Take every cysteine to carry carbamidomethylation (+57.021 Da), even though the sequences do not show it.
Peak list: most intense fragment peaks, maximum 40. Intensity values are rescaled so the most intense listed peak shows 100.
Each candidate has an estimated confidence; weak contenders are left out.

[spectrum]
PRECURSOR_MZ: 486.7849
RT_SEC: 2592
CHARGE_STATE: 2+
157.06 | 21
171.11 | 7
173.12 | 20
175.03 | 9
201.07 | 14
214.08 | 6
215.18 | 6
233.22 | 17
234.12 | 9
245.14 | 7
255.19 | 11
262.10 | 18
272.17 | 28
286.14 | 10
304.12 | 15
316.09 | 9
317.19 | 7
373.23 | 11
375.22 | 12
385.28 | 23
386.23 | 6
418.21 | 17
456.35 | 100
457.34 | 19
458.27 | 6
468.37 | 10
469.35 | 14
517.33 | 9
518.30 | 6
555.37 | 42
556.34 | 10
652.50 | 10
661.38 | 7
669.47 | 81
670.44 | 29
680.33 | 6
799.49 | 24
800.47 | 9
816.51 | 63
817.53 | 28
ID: (carb)-LFNVALPR [highly likely]
Modifications: carbamylation on the N-terminus
Molecular formula: C45H73N13O11
Calculated mass: 971.5553 Da
Mass error: -0.0 ppm
Explained intensity: 73%
Bonds covered: 7 of 7
Measured neutral mass: 971.555 Da
Residues the ladder does not order: none
Ions assigned:
b1: 157.06
y1: 175.03
y2-NH3: 255.19
y2: 272.17
b2-H2O: 286.14
b2: 304.12
y3: 385.28
y3 iso1: 386.23
b3: 418.21
y4: 456.35
y4 iso1: 457.34
b4: 517.33
y5: 555.37
y5 iso1: 556.34
y6: 669.47
y6 iso1: 670.44
y7-NH3: 799.49
y7-NH3 iso1: 800.47
y7: 816.51
y7 iso1: 817.53

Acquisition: The sample: organism: enrichment culture (Acetobacterium wieringae and Comamonas sp.); material: cells; medium: H2/bicarbonate minimal medium; treatment: isoprene; time: 10 days. The digesting enzyme was trypsin. Spectra were acquired by HCD fragmentation; the instrument was Orbitrap Fusion Lumos. MS2 resolution: low (0.5 m/z tolerance).